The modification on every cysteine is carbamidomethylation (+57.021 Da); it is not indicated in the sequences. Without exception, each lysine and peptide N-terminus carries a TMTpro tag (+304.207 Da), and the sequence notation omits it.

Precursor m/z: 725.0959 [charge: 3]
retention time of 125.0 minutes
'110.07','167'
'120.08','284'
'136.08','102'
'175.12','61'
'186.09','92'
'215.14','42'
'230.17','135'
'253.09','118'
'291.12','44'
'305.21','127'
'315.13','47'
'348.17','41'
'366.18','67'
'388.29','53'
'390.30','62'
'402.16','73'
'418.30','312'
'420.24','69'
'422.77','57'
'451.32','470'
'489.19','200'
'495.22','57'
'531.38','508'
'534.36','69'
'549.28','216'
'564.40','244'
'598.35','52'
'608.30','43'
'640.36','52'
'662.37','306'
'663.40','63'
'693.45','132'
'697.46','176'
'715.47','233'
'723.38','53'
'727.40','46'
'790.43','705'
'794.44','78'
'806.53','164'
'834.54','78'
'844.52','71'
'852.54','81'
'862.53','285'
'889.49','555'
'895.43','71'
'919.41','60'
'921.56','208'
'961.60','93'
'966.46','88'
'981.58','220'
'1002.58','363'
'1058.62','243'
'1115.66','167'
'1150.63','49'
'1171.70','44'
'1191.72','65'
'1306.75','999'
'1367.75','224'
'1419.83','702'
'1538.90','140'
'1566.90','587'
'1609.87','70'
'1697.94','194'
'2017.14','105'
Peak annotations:
* 451.32 = y1
* 564.40 = y2
* 693.45 = y3
* 806.53 = y4
* 921.56 = y5
* 1058.62 = y6
* 1171.70 = y7
* 420.24 = b1
* 549.28 = b2
* 662.37 = b3
* 790.43 = b4
* 889.49 = b5
* 1002.58 = b6
* 1115.66 = b7
* 1367.75 = b9
* 1609.87 = b11
* 366.18 = internal-LHD
* 495.22 = internal-HDLE
* 110.07 = Imm-H
* 305.21 = cleaved tag
Best candidate: DELQVLLHDLELK (near certain)
Molecular formula: C86[13C]14H167N19[15N]4O29
Mass error: +0.3 ppm
Backbone bonds with an ion: 12 of 12
Neutral mass: 2172.266 Da
Residues whose order the peaks leave open: none

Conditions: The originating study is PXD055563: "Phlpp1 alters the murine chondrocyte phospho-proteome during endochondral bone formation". The sample is from Mus musculus. The sample: material: chondrocytes; extract: total protein (unenriched); fraction: 05. Peptides were generated by digestion with trypsin. What were the spectra measured on? Orbitrap Fusion Lumos.